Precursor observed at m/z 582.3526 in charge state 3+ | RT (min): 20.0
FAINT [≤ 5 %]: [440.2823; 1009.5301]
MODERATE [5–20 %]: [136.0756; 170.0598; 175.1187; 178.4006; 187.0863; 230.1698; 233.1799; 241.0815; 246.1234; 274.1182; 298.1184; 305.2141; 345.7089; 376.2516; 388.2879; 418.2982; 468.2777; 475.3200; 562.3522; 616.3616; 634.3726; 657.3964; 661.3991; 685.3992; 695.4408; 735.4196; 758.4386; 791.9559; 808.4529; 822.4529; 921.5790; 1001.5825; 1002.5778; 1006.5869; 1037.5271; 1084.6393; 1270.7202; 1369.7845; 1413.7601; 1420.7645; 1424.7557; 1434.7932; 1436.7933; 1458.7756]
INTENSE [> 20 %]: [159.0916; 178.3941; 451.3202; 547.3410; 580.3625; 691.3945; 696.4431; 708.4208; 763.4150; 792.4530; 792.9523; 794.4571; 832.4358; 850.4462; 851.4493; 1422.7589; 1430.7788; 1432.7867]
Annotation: {"136.0756": "immonium Y", "159.0916": "immonium W", "175.1187": "y1", "305.2141": "cleaved tag", "376.2516": "b1", "475.3200": "b2", "657.3964": "b6++", "661.3991": "b3", "685.3992": "y9++", "921.5790": "y6", "1084.6393": "y7", "1270.7202": "y8", "1369.7845": "y9"}
Suggested sequence: [TMTpro]-AVWYGK[TMTpro]VSAR
Est. probability: 0.98
Modifications: a TMTpro tag on the N-terminus and a TMTpro tag on K6; Formula: C69[13C]14H131N17[15N]4O19; Calculated monoisotopic mass: 1744.0281 Da; Matched intensity: 20%; Bond coverage: 6 of 9; Protein match: Congo red hypersensitive protein 2 (UTR2, P32623); Measured neutral mass: 1744.036 Da; Residues the ladder does not order: G5-K6, V7-A9

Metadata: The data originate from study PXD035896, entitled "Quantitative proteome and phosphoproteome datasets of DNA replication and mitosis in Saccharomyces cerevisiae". The sample under study is from Saccharomyces cerevisiae. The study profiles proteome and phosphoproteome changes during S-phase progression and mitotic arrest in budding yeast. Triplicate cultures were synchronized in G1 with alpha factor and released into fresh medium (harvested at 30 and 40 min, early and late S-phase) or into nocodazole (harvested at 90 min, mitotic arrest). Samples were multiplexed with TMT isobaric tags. Conditions of this sample: strain: W303; material: cells; genotype: wild type; medium: YEPD (yeast extract, peptone, glucose); method: TMT isobaric labelling. Digestion was done with trypsin. Method used for fragmentation: HCD.